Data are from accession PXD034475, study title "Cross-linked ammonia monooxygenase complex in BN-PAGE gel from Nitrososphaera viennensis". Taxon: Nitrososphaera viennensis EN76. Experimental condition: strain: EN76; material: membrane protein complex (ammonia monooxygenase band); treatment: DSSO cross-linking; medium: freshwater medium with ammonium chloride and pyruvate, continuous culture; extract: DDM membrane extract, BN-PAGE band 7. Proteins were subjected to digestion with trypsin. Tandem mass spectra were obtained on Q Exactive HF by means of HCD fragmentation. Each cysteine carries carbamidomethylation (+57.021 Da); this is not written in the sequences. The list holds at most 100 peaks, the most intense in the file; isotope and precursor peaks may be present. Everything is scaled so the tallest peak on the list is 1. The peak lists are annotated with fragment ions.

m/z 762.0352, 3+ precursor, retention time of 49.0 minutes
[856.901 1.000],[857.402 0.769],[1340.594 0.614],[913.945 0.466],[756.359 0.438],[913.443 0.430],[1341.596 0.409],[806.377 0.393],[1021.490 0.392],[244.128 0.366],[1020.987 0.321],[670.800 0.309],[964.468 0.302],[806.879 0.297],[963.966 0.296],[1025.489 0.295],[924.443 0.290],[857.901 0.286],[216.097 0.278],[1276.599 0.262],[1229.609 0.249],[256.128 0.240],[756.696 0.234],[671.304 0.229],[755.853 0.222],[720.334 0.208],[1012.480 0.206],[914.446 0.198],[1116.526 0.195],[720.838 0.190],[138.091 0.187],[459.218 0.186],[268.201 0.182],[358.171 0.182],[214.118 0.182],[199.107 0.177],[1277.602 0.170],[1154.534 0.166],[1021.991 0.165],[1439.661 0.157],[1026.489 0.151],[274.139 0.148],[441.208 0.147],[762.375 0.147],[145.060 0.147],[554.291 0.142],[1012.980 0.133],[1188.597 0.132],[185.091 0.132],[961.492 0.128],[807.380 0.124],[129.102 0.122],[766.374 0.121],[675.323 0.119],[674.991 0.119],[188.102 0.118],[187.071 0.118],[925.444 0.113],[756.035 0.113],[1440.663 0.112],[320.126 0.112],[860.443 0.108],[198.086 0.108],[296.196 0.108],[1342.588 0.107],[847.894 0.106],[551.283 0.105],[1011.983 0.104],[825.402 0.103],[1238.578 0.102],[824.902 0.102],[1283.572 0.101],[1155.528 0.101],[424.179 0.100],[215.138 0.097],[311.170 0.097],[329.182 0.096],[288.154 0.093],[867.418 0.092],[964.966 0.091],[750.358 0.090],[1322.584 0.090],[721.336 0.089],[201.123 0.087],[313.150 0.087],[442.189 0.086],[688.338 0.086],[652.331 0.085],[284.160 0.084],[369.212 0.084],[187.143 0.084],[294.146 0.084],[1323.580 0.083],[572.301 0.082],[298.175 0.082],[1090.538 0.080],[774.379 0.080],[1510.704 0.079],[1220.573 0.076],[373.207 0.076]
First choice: unknown